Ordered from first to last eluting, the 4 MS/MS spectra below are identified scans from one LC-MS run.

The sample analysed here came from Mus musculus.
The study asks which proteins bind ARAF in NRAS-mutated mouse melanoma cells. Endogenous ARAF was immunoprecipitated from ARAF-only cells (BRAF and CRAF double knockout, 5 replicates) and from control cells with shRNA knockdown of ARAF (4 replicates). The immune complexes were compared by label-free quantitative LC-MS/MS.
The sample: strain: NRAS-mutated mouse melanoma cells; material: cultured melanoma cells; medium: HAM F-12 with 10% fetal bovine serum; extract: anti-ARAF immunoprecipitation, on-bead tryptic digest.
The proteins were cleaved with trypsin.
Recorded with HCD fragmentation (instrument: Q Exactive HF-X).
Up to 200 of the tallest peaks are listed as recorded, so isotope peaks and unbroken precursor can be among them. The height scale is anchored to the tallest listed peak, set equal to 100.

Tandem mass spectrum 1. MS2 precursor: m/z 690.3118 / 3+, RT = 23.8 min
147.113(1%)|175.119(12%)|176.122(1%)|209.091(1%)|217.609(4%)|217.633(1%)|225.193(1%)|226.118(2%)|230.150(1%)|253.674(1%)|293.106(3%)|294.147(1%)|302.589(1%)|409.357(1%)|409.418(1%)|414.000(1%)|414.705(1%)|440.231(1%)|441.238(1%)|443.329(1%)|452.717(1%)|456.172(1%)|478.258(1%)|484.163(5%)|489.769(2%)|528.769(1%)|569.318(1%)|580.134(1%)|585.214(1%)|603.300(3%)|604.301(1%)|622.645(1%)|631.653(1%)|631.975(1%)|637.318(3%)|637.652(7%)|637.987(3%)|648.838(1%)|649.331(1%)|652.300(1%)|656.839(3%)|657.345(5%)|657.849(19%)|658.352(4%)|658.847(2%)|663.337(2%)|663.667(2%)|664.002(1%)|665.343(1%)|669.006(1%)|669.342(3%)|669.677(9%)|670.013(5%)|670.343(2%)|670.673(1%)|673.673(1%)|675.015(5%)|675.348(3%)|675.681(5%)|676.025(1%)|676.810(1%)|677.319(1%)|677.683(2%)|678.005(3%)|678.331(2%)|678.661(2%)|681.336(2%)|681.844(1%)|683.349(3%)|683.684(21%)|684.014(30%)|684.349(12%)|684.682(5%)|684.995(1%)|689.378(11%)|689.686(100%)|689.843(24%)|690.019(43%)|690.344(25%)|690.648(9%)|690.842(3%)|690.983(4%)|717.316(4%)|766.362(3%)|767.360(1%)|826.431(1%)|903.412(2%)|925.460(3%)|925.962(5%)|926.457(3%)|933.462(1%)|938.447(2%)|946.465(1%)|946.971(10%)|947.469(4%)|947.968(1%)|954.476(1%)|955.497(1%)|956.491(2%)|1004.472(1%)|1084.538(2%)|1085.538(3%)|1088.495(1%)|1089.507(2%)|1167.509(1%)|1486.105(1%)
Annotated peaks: y1 = 175.119; y4 = 603.300; y5 = 766.362; y7 = 1004.472; y10++ = 676.810; b7 = 717.316; y1 iso1 = 176.122; y4 iso1 = 604.301; y5 iso1 = 767.360
Call: GRSDSVDYGQTHYYHQR (confidence 90%)

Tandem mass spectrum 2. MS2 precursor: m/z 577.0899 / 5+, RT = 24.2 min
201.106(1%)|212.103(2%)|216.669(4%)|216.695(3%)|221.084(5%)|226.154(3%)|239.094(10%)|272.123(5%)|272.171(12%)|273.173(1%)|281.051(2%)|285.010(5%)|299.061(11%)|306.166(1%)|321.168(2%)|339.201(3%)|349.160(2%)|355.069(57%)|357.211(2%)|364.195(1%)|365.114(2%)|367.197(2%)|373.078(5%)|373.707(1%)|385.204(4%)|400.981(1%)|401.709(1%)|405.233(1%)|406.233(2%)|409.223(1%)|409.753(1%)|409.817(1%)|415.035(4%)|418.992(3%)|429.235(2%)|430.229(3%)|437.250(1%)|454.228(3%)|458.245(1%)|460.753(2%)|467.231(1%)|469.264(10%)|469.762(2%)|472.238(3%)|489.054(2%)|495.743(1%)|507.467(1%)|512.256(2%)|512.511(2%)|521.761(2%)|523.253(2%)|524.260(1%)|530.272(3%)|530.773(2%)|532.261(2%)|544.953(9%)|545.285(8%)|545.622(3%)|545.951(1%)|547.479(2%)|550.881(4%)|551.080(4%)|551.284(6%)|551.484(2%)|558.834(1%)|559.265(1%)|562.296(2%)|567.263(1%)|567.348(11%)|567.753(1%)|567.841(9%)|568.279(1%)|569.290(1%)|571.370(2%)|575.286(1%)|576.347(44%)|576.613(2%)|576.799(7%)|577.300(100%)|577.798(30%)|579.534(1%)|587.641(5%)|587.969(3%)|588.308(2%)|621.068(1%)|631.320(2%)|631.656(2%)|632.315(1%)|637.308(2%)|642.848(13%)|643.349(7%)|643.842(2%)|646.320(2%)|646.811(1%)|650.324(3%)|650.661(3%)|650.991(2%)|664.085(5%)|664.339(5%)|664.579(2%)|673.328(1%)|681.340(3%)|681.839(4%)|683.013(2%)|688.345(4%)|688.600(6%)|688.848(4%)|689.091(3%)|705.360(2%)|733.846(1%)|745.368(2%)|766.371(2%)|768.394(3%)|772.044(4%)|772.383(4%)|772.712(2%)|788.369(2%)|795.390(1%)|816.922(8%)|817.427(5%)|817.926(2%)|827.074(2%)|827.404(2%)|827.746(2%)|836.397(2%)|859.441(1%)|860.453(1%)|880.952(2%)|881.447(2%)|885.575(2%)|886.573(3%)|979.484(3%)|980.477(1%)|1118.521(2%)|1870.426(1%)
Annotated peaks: y2 = 272.171; y10++ = 530.272; y12++ = 642.848; y15++ = 768.394; y16++ = 816.922; y16+++ = 544.953; y18++ = 880.952; y18+++ = 587.641; y19+++ = 631.320; y20+++ = 650.324; y25+++ = 772.044; y30^5 = 550.881; b6 = 568.279; b10 = 836.397; b11++ = 467.231; b12++ = 495.743; y10-NH3++ = 521.761; a2 = 201.106; y2 iso1 = 273.173; y10++ iso1 = 530.773; y16+++ iso1 = 545.285; y16+++ iso2 = 545.622; y30^5 iso1 = 551.080; y30^5 iso2 = 551.284; y30^5 iso3 = 551.484; y19+++ iso1 = 631.656; y12++ iso1 = 643.349; y20+++ iso1 = 650.661; y20+++ iso2 = 650.991; y25+++ iso1 = 772.383; y25+++ iso2 = 772.712; y16++ iso1 = 817.427; y16++ iso2 = 817.926; y18++ iso1 = 881.447
Call: MPGGPKPGGGPGMGAPGGHPKPPHRGGGEPR (confidence 90%)

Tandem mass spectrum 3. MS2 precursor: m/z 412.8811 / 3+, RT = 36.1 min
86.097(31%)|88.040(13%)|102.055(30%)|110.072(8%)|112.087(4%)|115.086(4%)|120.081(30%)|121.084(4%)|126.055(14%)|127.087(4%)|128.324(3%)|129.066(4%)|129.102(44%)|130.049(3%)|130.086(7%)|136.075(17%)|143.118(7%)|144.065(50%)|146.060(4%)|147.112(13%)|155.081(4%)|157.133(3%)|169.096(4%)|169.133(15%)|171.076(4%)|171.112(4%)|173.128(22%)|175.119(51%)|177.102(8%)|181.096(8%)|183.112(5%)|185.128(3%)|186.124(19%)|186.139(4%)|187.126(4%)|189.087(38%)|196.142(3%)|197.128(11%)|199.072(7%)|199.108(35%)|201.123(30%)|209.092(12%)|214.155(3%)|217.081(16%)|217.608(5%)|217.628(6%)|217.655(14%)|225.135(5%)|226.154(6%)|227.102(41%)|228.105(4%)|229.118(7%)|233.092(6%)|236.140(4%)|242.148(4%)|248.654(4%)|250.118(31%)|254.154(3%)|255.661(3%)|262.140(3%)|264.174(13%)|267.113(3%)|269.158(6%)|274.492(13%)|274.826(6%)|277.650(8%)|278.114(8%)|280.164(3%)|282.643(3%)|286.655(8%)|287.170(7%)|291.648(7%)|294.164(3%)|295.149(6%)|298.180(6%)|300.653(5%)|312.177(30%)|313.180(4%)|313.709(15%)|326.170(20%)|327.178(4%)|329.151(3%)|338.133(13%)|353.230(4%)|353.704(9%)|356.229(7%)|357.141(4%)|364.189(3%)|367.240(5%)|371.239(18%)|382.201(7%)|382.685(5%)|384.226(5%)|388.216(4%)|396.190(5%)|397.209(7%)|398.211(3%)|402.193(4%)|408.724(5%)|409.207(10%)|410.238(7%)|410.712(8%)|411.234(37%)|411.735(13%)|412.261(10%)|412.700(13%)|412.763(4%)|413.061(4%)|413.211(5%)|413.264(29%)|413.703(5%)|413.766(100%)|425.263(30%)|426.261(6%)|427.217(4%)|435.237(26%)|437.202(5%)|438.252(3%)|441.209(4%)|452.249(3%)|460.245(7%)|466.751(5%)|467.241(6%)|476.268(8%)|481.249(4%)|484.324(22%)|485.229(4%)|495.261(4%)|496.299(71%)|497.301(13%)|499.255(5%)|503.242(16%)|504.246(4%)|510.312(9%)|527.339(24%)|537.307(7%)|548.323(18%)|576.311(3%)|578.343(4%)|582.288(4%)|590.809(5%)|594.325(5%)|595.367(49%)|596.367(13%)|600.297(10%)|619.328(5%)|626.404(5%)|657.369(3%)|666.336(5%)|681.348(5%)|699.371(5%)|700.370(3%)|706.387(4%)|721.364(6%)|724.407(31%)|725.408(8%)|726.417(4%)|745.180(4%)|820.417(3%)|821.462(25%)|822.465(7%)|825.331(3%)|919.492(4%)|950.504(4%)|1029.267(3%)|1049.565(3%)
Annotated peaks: y1 = 147.112; y2 = 262.140; y4 = 537.307; y4++ = 269.158; y5 = 666.336; y6++ = 382.201; y7 = 820.417; y7++ = 410.712; y8 = 919.492; y8++ = 460.245; y1-H2O = 129.102; y1-NH3 = 130.086; b5-CH4SO = 410.238; immonium L/I = 86.097; immonium D = 88.040; immonium E = 102.055; immonium F = 120.081; immonium F iso1 = 121.084
Call: M[Oxidation]GIVGPEFKDK (confidence 90%)

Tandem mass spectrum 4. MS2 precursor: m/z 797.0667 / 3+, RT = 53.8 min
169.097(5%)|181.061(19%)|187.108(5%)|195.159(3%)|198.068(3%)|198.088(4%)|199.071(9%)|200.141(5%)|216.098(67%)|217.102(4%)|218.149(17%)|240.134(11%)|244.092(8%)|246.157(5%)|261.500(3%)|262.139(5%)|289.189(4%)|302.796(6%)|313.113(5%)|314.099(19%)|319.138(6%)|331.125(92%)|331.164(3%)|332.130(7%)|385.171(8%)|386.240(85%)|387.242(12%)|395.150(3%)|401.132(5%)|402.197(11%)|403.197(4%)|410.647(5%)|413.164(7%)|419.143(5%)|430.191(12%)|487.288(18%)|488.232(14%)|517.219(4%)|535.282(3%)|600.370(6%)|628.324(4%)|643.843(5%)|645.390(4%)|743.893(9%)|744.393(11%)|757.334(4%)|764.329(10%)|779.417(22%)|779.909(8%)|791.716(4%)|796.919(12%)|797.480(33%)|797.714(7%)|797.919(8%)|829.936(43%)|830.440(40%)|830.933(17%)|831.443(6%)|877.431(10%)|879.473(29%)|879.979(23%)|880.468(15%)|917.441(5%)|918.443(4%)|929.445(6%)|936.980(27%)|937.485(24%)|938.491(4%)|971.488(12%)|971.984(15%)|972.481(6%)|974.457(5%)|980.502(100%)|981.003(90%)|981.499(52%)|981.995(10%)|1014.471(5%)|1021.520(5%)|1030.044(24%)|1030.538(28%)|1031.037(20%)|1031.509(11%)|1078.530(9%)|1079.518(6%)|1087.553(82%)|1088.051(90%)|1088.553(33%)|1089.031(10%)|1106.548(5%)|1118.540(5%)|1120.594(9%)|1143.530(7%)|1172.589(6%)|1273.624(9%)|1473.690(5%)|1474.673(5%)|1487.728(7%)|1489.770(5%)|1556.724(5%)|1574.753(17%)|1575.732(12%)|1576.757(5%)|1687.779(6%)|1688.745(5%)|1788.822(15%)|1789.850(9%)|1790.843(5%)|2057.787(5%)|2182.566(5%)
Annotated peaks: y2 = 218.149; y3 = 289.189; y4 = 386.240; y5 = 487.288; y6 = 600.370; y14++ = 743.893; y15++ = 779.417; y16++ = 829.936; y17++ = 879.473; y18++ = 936.980; y19++ = 980.502; y20++ = 1030.044; y21++ = 1087.553; b2 = 216.098; b3 = 331.125; b4 = 430.191; b5 = 517.219; b10 = 974.457; b17 = 1789.850; y2-H2O = 200.141; y19-H2O++ = 971.488; y20-NH3++ = 1021.520; y21-H2O++ = 1078.530; b2-H2O = 198.088; b2-NH3 = 199.071; b3-H2O = 313.113; b3-NH3 = 314.099; b4-NH3 = 413.164; a4 = 402.197; internal PA = 169.097; internal VS = 187.108; internal PAA = 240.134; internal QD = 244.092; b2 iso1 = 217.102; b3 iso1 = 332.130; y4 iso1 = 387.242; a4 iso1 = 403.197; y14++ iso1 = 744.393; y16++ iso1 = 830.440; y17++ iso1 = 879.979; y18++ iso1 = 937.485; y19-H2O++ iso1 = 971.984; y19-H2O++ iso2 = 972.481; y19++ iso1 = 981.003; y19++ iso2 = 981.499; y19++ iso3 = 981.995; y20++ iso1 = 1030.538; y20++ iso2 = 1031.037; y21++ iso1 = 1088.051; y21++ iso2 = 1088.553; b17 iso1 = 1790.843
Call: SQDVSDVTAAERENSSLLTPAAK (confidence 99%)